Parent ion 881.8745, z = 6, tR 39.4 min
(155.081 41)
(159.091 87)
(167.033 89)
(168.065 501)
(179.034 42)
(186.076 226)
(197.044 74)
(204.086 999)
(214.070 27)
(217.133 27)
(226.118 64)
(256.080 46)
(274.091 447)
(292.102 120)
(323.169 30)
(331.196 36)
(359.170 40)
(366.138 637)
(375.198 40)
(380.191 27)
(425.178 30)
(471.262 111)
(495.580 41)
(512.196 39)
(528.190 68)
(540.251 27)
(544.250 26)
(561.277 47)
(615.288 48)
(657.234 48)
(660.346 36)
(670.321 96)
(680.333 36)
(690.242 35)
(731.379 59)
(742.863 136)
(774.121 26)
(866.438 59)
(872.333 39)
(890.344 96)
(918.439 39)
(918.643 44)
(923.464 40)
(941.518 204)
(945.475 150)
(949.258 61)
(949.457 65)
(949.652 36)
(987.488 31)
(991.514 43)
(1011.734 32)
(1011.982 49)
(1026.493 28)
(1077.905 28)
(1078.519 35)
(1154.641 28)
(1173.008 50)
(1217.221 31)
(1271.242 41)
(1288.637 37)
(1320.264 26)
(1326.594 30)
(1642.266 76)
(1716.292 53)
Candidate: no peptide assigned
Observed mass: 5285.203 Da

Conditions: Digestion was done with trypsin. Fragmentation: HCD.